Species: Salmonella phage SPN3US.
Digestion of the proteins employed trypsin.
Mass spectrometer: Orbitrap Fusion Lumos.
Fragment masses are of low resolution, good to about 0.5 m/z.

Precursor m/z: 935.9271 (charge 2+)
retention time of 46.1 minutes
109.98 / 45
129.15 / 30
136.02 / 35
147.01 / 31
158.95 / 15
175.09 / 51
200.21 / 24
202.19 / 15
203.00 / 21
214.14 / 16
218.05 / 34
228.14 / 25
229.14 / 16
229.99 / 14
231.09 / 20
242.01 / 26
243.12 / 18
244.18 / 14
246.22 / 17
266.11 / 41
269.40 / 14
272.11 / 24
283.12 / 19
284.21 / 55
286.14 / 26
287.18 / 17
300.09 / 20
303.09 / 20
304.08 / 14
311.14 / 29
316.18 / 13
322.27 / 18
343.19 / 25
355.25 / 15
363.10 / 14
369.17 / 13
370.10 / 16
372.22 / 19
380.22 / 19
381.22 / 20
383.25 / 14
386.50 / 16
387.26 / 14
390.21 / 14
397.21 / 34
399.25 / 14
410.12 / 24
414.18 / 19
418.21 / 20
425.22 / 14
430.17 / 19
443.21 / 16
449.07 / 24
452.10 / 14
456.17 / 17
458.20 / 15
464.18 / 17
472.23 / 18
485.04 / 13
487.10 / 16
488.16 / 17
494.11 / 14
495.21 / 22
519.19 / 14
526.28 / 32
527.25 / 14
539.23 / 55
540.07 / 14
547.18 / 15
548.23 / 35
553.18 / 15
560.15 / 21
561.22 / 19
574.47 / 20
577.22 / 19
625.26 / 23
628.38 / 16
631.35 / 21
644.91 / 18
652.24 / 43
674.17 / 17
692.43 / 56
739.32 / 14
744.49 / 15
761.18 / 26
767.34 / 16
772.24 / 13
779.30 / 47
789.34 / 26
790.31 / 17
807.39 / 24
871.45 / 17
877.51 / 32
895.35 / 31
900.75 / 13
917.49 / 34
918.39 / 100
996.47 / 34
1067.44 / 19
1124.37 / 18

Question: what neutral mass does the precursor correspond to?
1869.840 Da, where the mass equals 2 times (m/z − 1.00728).

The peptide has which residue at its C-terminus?
Lysine, K.

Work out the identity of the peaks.
539.23 → y5
175.09 → a2
652.24 → y6
136.02 → Y immonium
996.47 → y10
218.05 → y2
895.35 → y9
147.01 → y1
242.01 → b3-H2O
203.00 → b2
381.22 → y3
1067.44 → y11
1124.37 → y12
767.34 → y7
487.10 → b6-H2O
540.07 → y5+i
452.10 → y4
363.10 → y3-H2O

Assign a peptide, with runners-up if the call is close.
DSGTSGANGGATGADISAYAK
Estimated confidence: 85%
Alternative assignments: DSGTSGANGGTAGADISAYAK 15%
More than one peptide fits the precursor and some of the fragments.

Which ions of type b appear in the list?
b2.

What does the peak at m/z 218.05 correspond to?
At m/z 218.05: y2, corresponding to the last 2 residues (AK), charge 1+.

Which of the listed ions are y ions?
y1, y2, y3, y4, y5, y6, y7, y9, y10, y11 and y12.